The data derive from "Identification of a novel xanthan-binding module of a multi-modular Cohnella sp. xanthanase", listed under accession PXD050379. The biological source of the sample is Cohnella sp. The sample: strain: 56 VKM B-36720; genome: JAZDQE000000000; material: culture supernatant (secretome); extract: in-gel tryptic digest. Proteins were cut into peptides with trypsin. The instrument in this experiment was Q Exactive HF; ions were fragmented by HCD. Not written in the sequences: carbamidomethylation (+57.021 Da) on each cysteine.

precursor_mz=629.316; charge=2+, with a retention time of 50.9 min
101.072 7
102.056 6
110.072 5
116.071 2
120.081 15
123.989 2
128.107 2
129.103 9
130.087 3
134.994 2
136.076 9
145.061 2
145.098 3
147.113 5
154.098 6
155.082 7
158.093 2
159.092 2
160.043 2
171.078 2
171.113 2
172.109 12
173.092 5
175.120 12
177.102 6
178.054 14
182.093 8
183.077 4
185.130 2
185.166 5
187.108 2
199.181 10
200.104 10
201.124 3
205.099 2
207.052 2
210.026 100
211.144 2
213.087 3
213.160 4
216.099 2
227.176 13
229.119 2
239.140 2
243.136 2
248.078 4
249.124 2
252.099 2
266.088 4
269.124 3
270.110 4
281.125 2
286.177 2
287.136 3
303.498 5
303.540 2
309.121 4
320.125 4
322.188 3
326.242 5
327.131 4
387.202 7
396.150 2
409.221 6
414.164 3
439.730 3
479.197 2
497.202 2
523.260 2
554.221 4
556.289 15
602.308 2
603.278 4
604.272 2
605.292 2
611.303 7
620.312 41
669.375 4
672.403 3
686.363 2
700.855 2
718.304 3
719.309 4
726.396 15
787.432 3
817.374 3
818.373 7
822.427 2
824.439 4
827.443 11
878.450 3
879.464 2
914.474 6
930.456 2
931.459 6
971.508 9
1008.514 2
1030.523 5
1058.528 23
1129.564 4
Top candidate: QASGSTGIFSFR
Confidence in the match: very strong, 99%
Matched intensity: 36% | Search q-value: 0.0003 | Protein: PLP-dependent transferase (KB449_06745, A0ABT6TD08) | Protein positions: 289-300 | Order not shown by the fragments: none
Peak labels:
101.072,a1+
120.081,immonium F
158.093,y1-NH3+
172.109,a2+
175.120,y1+
182.093,b2-H2O+
183.077,b2-NH3+
200.104,b2+
216.099,int(ASG)
269.124,b3-H2O+
270.110,b3-NH3+
287.136,b3+
322.188,y2+
327.131,b4-NH3+
409.221,y3+
414.164,b5-NH3+
556.289,y4+
620.312,precursor-H2O++
669.375,y5+
726.396,y6+
827.443,y7+
914.474,y8+
1058.528,y10+
1129.564,y11+
Probably mixed in: ILVLVDTDPDR, 2+, precursor 628.35. Ions: b2+ 227.176, b3+ 326.242, y3+ 387.202, y5+ 603.278, y6+ 718.304, y7+ 817.374, y8+ 930.456